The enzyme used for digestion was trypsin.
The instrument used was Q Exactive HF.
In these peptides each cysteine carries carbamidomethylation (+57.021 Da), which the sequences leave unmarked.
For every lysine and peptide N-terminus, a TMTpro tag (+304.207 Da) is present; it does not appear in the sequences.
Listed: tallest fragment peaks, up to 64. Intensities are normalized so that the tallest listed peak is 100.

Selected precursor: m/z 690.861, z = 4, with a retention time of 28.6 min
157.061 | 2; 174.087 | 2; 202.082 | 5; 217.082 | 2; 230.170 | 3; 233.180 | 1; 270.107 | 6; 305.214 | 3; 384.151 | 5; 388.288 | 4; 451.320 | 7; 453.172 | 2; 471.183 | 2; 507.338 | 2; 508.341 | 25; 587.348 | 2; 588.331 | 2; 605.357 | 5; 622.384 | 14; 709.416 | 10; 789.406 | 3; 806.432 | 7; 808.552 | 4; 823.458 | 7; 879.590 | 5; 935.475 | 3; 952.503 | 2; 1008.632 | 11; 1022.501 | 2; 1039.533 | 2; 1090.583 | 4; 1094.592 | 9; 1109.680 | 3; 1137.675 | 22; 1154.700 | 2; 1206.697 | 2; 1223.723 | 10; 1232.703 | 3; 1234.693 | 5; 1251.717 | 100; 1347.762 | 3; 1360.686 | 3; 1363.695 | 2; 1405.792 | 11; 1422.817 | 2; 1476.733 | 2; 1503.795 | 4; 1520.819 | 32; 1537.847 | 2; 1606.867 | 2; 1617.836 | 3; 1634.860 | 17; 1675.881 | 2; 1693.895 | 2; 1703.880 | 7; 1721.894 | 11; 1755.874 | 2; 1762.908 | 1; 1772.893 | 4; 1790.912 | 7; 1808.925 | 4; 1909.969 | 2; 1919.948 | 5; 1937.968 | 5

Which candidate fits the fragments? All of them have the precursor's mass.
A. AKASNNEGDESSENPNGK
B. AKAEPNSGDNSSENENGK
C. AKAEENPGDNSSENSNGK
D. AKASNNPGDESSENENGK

C, peptide AKAEENPGDNSSENSNGK.

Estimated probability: 99%
Identified fragments:
internal NS-CO: 174.087
internal NS: 202.082
internal SE: 217.082
internal PGD: 270.107
tag ion: 305.214
internal NPGD: 384.151
y1: 451.320
internal PGDNS: 471.183
y2: 508.341
y3-NH3: 605.357
y3: 622.384
y4: 709.416
y5-NH3: 806.432
b2: 808.552
y5: 823.458
b3: 879.590
y6-NH3: 935.475
y6: 952.503
b4: 1008.632
y7-NH3: 1022.501
y7: 1039.533
a5: 1109.680
b5: 1137.675
a6: 1223.723
b6-NH3: 1234.693
b6: 1251.717
b8: 1405.792
b9-NH3: 1503.795
b9: 1520.819
a10: 1606.867
b10-NH3: 1617.836
b10: 1634.860
a11: 1693.895
b11-H2O: 1703.880
b11: 1721.894
b12-H2O: 1790.912
b12: 1808.925
a13: 1909.969
b13-H2O: 1919.948
b13: 1937.968